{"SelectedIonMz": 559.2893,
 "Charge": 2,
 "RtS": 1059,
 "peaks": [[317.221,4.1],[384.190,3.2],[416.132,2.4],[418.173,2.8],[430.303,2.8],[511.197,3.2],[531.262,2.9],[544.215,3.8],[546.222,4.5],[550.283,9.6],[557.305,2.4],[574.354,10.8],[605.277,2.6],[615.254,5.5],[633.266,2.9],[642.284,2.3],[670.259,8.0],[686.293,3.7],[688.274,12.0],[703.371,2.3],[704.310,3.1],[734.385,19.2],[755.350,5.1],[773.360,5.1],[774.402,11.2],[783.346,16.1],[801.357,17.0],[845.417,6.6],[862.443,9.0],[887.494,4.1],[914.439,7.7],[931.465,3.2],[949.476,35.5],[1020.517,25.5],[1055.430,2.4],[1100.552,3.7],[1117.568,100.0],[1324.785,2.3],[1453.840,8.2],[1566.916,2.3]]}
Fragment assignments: y3 (317.221); y4 (430.303); y6 (574.354); y7 (734.385); y8 (862.443); y9 (949.476); y10 (1020.517); b4 (384.190); b5 (544.215); b7 (688.274); b8 (801.357); b9 (914.439); y8-17 (845.417); y9-18 (931.465); b7-18 (670.259); b8-18 (783.346); a8 (773.360); parent-18^2 (550.283); parent (1117.568); internal-C(cam)GSL (418.173)
Best candidate: PASQC(cam)GSLIGK
Probability: 99%
Next best: n/a
Modifications: carbamidomethylation on C5 | Molecular formula: C46H80N14O16S | Calculated monoisotopic mass: 1116.5597 Da | Explained intensity: 80% | Bond coverage: 8 of 10 | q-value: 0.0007 | Observed mass: 1116.564 Da | Peptide ends: one end was not made by the enzyme | Stretches of unproven order: G6-S7, G10-K11

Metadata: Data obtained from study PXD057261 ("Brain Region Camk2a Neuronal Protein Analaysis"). The origin of the sample is Mus musculus. Brain tissue sonicated in urea/SDS lysis buffer, lipid and nucleic acid removal, pre-clearing, enrichment of azide-labelled proteins on DBCO agarose beads, digestion, desalting; nanoElute C18 25 cm, 32 min gradient, timsTOF Pro DDA-PASEF. Recorded for this sample: extract: BONCAT-labelled protein enrichment (DBCO beads). Enzymatic digestion was performed using trypsin. The data come from timsTOF Pro.